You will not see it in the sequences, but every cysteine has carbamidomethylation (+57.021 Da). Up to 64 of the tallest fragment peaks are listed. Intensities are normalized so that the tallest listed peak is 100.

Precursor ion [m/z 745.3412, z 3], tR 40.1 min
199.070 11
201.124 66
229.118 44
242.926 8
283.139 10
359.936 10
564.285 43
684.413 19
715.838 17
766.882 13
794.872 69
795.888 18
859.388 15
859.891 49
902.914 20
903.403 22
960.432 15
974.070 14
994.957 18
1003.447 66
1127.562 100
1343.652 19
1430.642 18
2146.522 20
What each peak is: 684.413 -> y(6); 1127.562 -> y(10); 564.285 -> y(10)²⁺; 715.838 -> y(13)²⁺; 794.872 -> y(15)²⁺; 859.388 -> y(16)²⁺; 902.914 -> y(17)²⁺; 1003.447 -> y(19)²⁺; 229.118 -> b(2); 201.124 -> a(2); 283.139 -> internal PNA
Matches: {"VESNSEGTSSEPCADRPNAVK": "high, 90%"}
PTMs: only the fixed ones | Molecular formula: C88H144N28O38S | Mass error: +4.5 ppm | Bonds covered: 7 of 20 | Protein's organism: Mus musculus | Observed mass: 2233.002 Da

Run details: Sample species: Mus musculus. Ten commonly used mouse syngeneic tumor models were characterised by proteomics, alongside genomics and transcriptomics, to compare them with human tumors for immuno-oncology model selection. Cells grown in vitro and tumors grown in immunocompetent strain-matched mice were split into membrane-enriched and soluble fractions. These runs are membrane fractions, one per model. Sample conditions: strain: F9; tumor type: teratocarcinoma; extract: membrane-enriched fraction. The digesting enzyme was trypsin. Data were collected with HCD fragmentation on Q Exactive.